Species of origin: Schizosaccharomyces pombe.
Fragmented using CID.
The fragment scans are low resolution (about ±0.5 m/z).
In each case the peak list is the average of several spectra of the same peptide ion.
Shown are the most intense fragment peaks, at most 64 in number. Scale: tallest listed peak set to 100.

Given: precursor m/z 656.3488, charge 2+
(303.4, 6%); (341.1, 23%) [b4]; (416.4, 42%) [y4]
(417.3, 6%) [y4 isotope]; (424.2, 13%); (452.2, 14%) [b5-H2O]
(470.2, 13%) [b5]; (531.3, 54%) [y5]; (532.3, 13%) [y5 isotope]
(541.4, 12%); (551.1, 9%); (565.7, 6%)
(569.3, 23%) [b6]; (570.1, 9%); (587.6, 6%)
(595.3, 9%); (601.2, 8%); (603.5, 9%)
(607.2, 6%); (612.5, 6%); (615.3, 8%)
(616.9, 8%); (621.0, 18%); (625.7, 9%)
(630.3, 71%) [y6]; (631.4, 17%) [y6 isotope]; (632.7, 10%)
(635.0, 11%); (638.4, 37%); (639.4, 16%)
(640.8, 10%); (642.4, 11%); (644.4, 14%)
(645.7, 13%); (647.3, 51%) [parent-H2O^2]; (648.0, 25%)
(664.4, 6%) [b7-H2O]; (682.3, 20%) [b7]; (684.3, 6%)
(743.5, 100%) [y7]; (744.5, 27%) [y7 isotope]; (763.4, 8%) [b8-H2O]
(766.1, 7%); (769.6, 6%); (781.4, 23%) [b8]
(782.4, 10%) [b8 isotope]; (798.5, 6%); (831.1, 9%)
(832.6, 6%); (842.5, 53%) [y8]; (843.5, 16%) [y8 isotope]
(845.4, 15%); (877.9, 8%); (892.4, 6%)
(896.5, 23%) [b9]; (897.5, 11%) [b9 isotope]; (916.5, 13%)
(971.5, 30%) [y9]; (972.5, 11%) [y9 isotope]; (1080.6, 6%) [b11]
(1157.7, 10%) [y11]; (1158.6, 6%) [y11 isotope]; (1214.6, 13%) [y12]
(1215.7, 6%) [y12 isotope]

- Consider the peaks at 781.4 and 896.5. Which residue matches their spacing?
  Taking the difference yields 115.1, in agreement with aspartate (D), residue mass 115.0.

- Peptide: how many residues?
  Residues: 13.

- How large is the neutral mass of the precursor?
  First m/z − 1.00728, then × 2: 1310.683 Da.

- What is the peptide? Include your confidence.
  - PGGEEVLVDLAGR [99%]

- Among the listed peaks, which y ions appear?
  y4, y5, y6, y7, y8, y9, y11 and y12.

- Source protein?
  Probable cytochrome b5 2 (oca8, Q9USM6), residues 39 to 51.